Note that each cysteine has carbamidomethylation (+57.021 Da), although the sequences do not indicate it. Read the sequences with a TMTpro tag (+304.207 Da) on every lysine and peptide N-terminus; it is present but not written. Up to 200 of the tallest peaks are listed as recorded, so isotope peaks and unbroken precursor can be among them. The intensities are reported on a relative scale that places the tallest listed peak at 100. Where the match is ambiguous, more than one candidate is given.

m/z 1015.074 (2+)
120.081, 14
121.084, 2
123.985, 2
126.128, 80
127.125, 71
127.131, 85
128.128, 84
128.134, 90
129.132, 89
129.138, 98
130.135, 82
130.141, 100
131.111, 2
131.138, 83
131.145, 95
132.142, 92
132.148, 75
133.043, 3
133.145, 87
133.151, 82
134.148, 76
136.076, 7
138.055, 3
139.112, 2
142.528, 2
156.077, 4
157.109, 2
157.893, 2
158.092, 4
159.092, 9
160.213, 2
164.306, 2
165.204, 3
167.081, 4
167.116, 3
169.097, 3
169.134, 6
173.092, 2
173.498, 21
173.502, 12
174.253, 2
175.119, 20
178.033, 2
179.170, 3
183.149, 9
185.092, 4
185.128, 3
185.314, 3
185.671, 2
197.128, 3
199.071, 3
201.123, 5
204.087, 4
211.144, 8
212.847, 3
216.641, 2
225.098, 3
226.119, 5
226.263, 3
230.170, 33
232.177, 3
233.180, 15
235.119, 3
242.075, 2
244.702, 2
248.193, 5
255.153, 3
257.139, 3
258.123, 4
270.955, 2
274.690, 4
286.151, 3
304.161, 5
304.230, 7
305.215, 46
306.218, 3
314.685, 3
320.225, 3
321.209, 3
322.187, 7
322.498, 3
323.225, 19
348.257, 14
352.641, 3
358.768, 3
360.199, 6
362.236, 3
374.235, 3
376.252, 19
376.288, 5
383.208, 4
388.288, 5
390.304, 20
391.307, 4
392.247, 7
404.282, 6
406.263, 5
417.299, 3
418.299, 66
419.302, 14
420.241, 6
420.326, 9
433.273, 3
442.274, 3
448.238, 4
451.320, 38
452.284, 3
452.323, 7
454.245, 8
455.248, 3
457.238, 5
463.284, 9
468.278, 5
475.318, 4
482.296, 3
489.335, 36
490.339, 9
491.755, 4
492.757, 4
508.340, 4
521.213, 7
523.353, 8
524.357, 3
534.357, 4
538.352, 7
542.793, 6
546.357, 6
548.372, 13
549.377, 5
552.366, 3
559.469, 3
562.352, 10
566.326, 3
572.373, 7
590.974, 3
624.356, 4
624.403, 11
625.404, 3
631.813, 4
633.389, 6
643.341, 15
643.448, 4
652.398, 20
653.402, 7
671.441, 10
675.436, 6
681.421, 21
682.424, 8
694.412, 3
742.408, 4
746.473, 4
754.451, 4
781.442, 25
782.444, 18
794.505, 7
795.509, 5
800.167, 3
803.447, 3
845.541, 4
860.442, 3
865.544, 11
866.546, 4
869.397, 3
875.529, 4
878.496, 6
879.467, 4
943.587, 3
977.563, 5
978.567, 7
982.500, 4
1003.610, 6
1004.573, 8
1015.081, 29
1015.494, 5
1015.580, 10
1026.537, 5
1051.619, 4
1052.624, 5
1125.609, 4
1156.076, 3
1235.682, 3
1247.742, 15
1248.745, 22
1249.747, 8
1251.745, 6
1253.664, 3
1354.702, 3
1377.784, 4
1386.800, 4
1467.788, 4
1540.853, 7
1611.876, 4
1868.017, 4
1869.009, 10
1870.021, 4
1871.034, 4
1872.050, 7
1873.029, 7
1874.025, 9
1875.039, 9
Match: ASVITQVFHVPLEER, probability 99%
Mods: only the fixed ones
Formula: C86[13C]7H150N22[15N]2O26
Calculated mass: 2028.1329 Da
Matched intensity: 60%
Bond coverage: 12 of 14
Precursor neutral mass: 2028.133 Da
Order taken from the database: P11-E13
Identified fragments: F immonium = 120.081, F immonium 13C = 121.084, reporter = 126.128, reporter = 127.125, reporter = 127.131, reporter = 128.128, reporter = 128.134, reporter = 129.132, reporter = 129.138, reporter = 130.135, reporter = 130.141, reporter = 131.138, reporter = 131.145, reporter = 132.142, reporter = 132.148, reporter = 133.145, reporter = 133.151, reporter = 134.148, y1-H2O = 157.109, y1-NH3 = 158.092, y1 = 175.119, y2-H2O = 286.151, y2 = 304.161, whole tag = 305.215, whole tag 13C = 306.218, a1 = 348.257, b1 = 376.252, b2 = 463.284, a3 = 534.357, b3 = 562.352, y5 = 643.341, b4 = 675.436, y6 = 742.408, y7 = 879.467, b7 = 1003.610, y8 = 1026.537, y9 = 1125.609, y10 = 1253.664, y11 = 1354.702, b10 = 1386.800, y12 = 1467.788

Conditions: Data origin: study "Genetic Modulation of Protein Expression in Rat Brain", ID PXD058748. The sample was prepared from Rattus norvegicus. Recorded for this sample: material: whole brain. Proteins were cut into peptides with trypsin. Spectra were recorded on Orbitrap Fusion using HCD fragmentation.